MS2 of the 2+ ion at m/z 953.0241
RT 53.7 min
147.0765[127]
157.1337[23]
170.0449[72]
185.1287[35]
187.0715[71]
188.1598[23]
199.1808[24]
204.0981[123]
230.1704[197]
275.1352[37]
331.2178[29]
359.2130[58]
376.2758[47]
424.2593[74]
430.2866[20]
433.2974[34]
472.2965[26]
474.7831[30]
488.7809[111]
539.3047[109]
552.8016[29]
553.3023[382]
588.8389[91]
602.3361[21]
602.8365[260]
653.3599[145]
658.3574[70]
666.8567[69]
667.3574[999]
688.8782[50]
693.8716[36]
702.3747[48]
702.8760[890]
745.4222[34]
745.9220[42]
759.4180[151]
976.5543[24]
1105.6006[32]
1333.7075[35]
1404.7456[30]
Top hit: (+229.16)-EIADGLC(+57.02)LEVE(+14.02)GK(+229.16) [0.20] / (+229.16)-EIADGLC(+57.02)LE(+14.02)VEGK(+229.16) [0.20]
The doubt is over which residue is modified.
Precursor neutral mass: 1904.034 Da
Peak annotations, assuming the first: 376.2758 -> y1 | 433.2974 -> y2 | 359.2130 -> b1 | 472.2965 -> b2 | 658.3574 -> b4 | 331.2178 -> a1 | 230.1704 -> intact tag

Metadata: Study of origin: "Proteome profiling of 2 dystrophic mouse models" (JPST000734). The biological source of the sample is Mus musculus. Experimental condition: strain: C57BL/6 background; material: tibialis anterior muscle; health: mixed: healthy and Duchenne muscular dystrophy models; time: 80 weeks of age; multiplexed genotypes: wild type, mdx, mdx52 (3 mice each); fraction: IEF fraction 22. The peptides result from digestion with trypsin. The mass spectrometer used was Q Exactive, with HCD as the fragmentation method.